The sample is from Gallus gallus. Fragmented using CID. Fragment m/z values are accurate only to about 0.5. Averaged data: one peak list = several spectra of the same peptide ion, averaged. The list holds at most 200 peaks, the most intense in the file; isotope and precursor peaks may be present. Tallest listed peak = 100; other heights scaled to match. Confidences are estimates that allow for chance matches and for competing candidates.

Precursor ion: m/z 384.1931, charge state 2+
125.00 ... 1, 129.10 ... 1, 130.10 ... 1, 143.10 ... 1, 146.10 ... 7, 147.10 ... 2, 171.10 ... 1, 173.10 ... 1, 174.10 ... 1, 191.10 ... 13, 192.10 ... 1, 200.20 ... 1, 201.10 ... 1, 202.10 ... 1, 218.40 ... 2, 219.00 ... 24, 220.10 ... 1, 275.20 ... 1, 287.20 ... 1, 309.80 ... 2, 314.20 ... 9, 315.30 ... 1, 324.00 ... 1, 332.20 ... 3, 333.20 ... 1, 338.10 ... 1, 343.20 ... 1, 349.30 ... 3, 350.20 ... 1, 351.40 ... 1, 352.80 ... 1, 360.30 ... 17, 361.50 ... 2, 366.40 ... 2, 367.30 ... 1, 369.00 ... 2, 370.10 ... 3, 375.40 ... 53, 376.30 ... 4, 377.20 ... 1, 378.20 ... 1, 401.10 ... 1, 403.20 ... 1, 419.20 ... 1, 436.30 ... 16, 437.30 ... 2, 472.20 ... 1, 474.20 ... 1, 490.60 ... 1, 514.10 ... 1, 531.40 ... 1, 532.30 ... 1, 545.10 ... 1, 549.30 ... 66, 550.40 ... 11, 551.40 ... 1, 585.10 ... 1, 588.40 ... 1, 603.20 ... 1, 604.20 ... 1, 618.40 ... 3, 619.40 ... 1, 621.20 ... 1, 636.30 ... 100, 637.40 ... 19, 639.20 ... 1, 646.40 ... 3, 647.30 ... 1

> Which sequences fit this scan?
MSLSMAK [very strong, 99%]

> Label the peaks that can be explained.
[(636.30, "y6"), (549.30, "y5"), (375.40, "parent-H2O++"), (219.00, "b2"), (637.40, "y6 isotope"), (436.30, "y4"), (191.10, "a2"), (314.20, "b3-H2O"), (618.40, "y6-H2O"), (349.30, "y3"), (437.30, "y4 isotope"), (619.40, "y6-H2O isotope"), (350.20, "y3 isotope")]

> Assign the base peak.
The peak at m/z 636.30 is y6: the last 6 residues (SLSMAK), charge 1+.